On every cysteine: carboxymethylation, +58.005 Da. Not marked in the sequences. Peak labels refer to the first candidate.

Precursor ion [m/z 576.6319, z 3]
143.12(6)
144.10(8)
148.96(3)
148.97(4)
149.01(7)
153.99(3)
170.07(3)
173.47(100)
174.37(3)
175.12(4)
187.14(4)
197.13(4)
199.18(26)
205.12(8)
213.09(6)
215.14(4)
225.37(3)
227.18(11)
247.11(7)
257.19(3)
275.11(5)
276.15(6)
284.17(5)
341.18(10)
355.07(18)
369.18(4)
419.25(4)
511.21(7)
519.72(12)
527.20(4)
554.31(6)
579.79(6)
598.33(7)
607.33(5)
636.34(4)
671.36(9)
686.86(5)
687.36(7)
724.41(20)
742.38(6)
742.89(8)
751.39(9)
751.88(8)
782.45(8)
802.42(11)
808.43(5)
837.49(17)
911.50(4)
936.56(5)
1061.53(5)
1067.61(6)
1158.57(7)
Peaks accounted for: y2+ (284.17), b4-H2O+ (369.18), y8++ (419.25), y5+ (554.31), y12++ (671.36), y7+ (724.41), y8+ (837.49), y9+ (936.56), y10+ (1067.61)
Putative IDs:
1. ESGICIMVLGLGNVHK [90%]
Theoretical neutral mass: 1726.8746 Da; Matched intensity: 17%; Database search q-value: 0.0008; Measured neutral mass: 1726.874 Da; Order not fixed by the main ion series: E1-I4, C5-I6, G10-L11, G12-V14, H15-K16

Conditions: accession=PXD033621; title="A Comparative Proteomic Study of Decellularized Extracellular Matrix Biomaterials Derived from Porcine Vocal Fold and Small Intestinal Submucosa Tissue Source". Organism(s): Sus scrofa. Vocal fold dECM made by NaCl lysis, nuclease and isopropanol washes, then cryomilling. Lysates run as a single stacking gel band, reduced with DTT, alkylated with iodoacetic acid, trypsin digested. Nano-LC C18 3 h gradient, Orbitrap Fusion, HCD top speed. Experimental condition: material: vocal fold; treatment: decellularized. Digestion of the proteins employed trypsin. For these measurements the instrument was Orbitrap Fusion.